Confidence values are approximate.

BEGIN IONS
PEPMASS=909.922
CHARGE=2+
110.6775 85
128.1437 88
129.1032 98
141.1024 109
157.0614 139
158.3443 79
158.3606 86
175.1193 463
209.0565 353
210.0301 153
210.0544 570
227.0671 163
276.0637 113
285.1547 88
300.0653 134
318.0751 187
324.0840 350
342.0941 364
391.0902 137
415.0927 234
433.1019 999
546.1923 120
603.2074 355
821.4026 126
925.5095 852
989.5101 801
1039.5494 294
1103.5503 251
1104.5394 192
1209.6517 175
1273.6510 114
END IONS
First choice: (ac)-DC(cam)DLGLNPATM(ox)GEVIR, 0.85
Theoretical neutral mass: 1817.8288 Da
Explained intensity: 63%
Cleavages seen: 7 of 15
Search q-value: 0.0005
Organism: Cupriavidus necator
Residues whose order the peaks leave open: D1-C2, P8-I15
Assigned peaks: 433.10 b3, 925.51 y9-CH4SO, 989.51 y9, 175.12 y1, 603.21 b5, 1039.55 y10-CH4SO, 1103.55 y10, 415.09 b3-H2O, 318.08 b2, 1209.65 y12-CH4SO, 300.07 b2-H2O, 546.19 b4, 1273.65 y12, 276.06 int(C(cam)D), 285.15 int(GLN)

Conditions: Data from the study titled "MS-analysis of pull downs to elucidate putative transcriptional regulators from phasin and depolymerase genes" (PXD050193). Sample origin: Cupriavidus necator H16. The sample: strain: Re2058/pCB113 (derived from H16); material: promoter pull-down eluate from crude protein extract; medium: mineral salts medium with canola oil and urea; treatment: promoter DNA pull-down. The proteins were cleaved with trypsin. Instrument = Q Exactive HF. Multiply charged fragments may be listed at their singly charged m/z, since the data were charge-deconvoluted.